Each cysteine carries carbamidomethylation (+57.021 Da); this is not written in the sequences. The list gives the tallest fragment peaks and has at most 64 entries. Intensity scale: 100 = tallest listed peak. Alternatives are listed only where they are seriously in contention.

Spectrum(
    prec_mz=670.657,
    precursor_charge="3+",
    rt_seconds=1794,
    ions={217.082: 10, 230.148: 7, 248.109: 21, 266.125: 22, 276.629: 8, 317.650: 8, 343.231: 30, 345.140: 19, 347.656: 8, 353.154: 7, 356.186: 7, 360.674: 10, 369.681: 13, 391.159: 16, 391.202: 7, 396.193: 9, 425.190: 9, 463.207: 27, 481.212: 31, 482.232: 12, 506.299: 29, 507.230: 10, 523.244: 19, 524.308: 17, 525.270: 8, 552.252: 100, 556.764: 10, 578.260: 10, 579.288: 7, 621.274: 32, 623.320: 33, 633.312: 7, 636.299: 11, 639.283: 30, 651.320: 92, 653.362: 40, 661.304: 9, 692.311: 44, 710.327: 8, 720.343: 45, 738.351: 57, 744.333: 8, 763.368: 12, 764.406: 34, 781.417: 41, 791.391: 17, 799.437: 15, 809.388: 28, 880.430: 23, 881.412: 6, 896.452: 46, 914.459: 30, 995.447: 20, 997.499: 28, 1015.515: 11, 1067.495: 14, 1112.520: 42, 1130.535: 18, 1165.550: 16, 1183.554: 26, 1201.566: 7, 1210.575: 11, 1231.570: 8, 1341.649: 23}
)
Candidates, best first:
1) GAHSQAVSAADTDQFYLTK	99%
Modifications: none | Theoretical neutral mass: 2008.9490 Da | Matched intensity: 76% | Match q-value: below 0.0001 | Species: Caulobacter vibrioides | Order not shown by the fragments: G1-H3, Q14-F15, Y16-K19
Fragment annotation: 524.308 -> y_4; 799.437 -> y_6; 914.459 -> y_7; 1015.515 -> y_8; 1130.535 -> y_9; 1201.566 -> y_10; 266.125 -> b_3; 353.154 -> b_4; 481.212 -> b_5; 552.252 -> b_6; 276.629 -> b_6 2+; 651.320 -> b_7; 738.351 -> b_8; 369.681 -> b_8 2+; 809.388 -> b_9; 880.430 -> b_10; 995.447 -> b_11; 230.148 -> y_2-H2O; 343.231 -> y_3-H2O; 506.299 -> y_4-H2O; 653.362 -> y_5-H2O; 781.417 -> y_6-H2O; 896.452 -> y_7-H2O; 997.499 -> y_8-H2O; 1112.520 -> y_9-H2O; 556.764 -> y_9-H2O 2+; 1183.554 -> y_10-H2O; 1341.649 -> y_12-H2O; 248.109 -> b_3-H2O; 463.207 -> b_5-H2O; 633.312 -> b_7-H2O; 317.650 -> b_7-NH3 2+; 720.343 -> b_8-H2O; 360.674 -> b_8-H2O 2+; 791.391 -> b_9-H2O; 396.193 -> b_9-H2O 2+; 623.320 -> a_7; 217.082 -> internal DT; 345.140 -> internal TDQ; 391.159 -> internal DQF; 525.270 -> internal FYLT

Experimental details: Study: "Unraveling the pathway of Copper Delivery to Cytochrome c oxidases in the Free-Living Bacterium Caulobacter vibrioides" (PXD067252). Organism: Caulobacter vibrioides NA1000. Experimental condition: strain: NA1000; material: whole cells. Proteolytic enzyme: trypsin. Spectra from timsTOF Pro.